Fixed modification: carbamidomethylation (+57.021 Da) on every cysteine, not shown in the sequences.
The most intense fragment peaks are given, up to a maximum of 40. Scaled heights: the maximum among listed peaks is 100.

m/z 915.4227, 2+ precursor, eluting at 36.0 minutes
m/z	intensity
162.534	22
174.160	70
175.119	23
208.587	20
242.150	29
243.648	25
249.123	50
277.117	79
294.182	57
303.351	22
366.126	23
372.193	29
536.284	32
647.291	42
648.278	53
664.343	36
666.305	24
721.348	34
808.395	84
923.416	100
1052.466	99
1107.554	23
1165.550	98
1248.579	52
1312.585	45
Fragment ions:
ion	m/z
y2	294.182
y4	536.284
y6	664.343
y8	808.395
y9	923.416
y10	1052.466
y11	1165.550
y12	1312.585
b2	277.117
y12-CH4SO	1248.579
b3-H2O	372.193
b5-H2O	647.291
a2	249.123
int. LQ	242.150
Top hit: EFLQM(ox)LEDSGGANQFK [99%]
Chemical formula: C79H120N20O28S
Intensity explained: 71%
Backbone bonds with an ion: 9 of 15
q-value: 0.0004
Order taken from the database: E1-F2, L3-Q4, S9-G10, G11-A12, N13-Q14, F15-K16

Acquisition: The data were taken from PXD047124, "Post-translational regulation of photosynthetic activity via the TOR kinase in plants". Taxon: Nicotiana benthamiana. The sample: material: leaf; treatment: biotin labelling; time: 30 min; extract: streptavidin enrichment of biotinylated proteins. Protease used: trypsin. Fragment spectra were generated by HCD and measured on Q Exactive.